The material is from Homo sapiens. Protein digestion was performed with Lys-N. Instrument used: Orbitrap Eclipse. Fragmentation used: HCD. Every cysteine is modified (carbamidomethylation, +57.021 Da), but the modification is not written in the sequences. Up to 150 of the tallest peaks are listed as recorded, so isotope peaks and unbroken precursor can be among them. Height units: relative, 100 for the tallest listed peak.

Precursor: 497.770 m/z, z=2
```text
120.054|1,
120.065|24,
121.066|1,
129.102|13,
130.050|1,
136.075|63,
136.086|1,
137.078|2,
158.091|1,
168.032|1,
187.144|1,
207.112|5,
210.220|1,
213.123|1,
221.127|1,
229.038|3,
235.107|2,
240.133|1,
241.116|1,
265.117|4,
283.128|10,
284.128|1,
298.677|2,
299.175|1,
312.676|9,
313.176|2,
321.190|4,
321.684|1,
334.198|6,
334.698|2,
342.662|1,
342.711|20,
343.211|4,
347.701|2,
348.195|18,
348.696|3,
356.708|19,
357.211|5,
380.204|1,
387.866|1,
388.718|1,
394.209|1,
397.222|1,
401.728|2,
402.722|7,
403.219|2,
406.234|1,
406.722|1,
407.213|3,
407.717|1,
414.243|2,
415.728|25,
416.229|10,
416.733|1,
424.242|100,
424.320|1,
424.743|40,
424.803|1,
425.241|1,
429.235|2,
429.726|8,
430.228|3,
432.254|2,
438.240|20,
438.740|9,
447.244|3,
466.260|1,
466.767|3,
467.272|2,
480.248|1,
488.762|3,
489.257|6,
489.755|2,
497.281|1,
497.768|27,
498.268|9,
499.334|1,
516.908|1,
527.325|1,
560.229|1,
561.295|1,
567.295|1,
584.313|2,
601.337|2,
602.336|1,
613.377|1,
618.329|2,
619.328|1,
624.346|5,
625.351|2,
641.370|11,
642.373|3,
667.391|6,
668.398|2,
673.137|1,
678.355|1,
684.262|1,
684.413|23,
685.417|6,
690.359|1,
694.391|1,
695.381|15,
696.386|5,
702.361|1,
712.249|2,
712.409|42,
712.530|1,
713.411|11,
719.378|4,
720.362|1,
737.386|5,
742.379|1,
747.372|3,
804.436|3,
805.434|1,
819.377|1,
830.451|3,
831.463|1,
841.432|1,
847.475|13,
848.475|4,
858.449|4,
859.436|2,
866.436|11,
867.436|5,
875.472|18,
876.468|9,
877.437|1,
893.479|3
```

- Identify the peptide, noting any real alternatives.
  KERLNAYT [very high]

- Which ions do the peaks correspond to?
  120.065 (y1); 283.128 (y2); 737.386 (y6); 866.436 (y7); 414.243 (b3); 527.325 (b4); 641.370 (b5); 321.190 (b5++); 712.409 (b6); 356.708 (b6++); 875.472 (b7); 438.240 (b7++); 265.117 (y2-H2O); 719.378 (y6-H2O); 720.362 (y6-NH3); 240.133 (b2-H2O); 241.116 (b2-NH3); 397.222 (b3-NH3); 624.346 (b5-NH3); 312.676 (b5-NH3++); 694.391 (b6-H2O); 695.381 (b6-NH3); 347.701 (b6-H2O++); 348.195 (b6-NH3++); 858.449 (b7-NH3); 429.235 (b7-H2O++); 429.726 (b7-NH3++); 499.334 (a4); 613.377 (a5); 684.413 (a6); 847.475 (a7); 488.762 (precursor-H2O++); 489.257 (precursor-NH3++); 497.768 (precursor++); 207.112 (internal-AY-CO); 235.107 (internal-AY); 136.075 (immonium Y); 137.078 (immonium Y iso1); 284.128 (y2 iso1); 313.176 (b5-NH3++ iso1); 348.696 (b6-NH3++ iso1); 357.211 (b6++ iso1); 430.228 (b7-NH3++ iso1); 438.740 (b7++ iso1); 489.755 (precursor-NH3++ iso1); 498.268 (precursor++ iso1); 625.351 (b5-NH3 iso1); 642.373 (b5 iso1); 685.417 (a6 iso1); 696.386 (b6-NH3 iso1); 713.411 (b6 iso1); 848.475 (a7 iso1); 867.436 (y7 iso1); 876.468 (b7 iso1)

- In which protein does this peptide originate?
  Neuronal membrane glycoprotein M6-a (GPM6A, P51674), residues 271 to 278.

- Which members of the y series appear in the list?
  y1, y2, y6 and y7.

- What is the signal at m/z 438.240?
  The peak at m/z 438.240 is the ion b7++, which here means the first 7 residues (KERLNAY), charge 2+.

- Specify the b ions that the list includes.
  b3, b4, b5, b6 and b7.